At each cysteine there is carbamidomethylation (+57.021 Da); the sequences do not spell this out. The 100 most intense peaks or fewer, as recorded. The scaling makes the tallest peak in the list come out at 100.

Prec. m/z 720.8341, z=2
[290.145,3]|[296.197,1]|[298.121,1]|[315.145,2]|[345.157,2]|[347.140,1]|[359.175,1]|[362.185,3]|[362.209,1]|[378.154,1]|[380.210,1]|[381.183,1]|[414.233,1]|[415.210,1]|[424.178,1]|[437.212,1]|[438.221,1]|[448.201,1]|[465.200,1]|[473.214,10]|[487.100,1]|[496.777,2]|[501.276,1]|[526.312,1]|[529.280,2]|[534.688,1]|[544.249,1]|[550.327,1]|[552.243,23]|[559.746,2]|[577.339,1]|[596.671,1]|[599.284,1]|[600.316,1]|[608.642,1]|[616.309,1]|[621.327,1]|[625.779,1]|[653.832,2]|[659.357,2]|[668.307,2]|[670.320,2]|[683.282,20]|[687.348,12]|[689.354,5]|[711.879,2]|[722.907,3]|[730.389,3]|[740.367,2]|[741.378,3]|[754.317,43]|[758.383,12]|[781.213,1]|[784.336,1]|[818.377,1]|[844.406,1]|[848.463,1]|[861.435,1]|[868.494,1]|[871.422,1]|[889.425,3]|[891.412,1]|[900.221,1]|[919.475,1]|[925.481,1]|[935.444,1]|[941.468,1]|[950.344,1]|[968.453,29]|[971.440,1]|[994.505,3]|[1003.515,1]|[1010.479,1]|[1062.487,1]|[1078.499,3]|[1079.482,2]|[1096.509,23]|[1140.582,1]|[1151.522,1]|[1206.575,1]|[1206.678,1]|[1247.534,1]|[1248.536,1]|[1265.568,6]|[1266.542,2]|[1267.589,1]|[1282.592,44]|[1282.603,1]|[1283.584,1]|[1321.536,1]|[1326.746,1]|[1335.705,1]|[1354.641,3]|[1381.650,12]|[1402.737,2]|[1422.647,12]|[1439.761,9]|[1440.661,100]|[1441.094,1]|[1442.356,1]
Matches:
* SAWQK(hib)AMDFDR (prob. 0.90)
Calculated mass: 1439.6503 Da; Mass error: +2.3 ppm; Matched intensity: 76%; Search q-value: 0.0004; Organism: Mus musculus; Neutral mass: 1439.654 Da
Ion assignments:
290.145 → y2
315.145 → int(WQ)
345.157 → b3
414.233 → int(QK(hib)A)
437.212 → y3
473.214 → b4
529.280 → int(WQK(hib))
552.243 → y4
600.316 → int(AWQK(hib))
668.307 → y10-H2O++
670.320 → b5-NH3
683.282 → y5
687.348 → b5
730.389 → a6
740.367 → b6-H2O
754.317 → y6
758.383 → b6
861.435 → a7
871.422 → b7-H2O
889.425 → b7
968.453 → y7
1078.499 → y8-H2O
1079.482 → y8-NH3
1096.509 → y8
1151.522 → b9
1265.568 → y9-NH3
1266.542 → b10
1282.592 → y9
1440.661 → precursor

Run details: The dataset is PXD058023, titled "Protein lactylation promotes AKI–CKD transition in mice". Sample organism: Mus musculus. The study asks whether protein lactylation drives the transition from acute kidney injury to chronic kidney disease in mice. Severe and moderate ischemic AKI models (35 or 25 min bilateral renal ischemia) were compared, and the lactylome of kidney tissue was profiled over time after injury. Recorded for this sample: material: kidney. For digestion, trypsin was used. Mass spectrometer used: timsTOF Pro. Processing: isotope clusters collapsed and converted to charge 1; other peaks left as measured.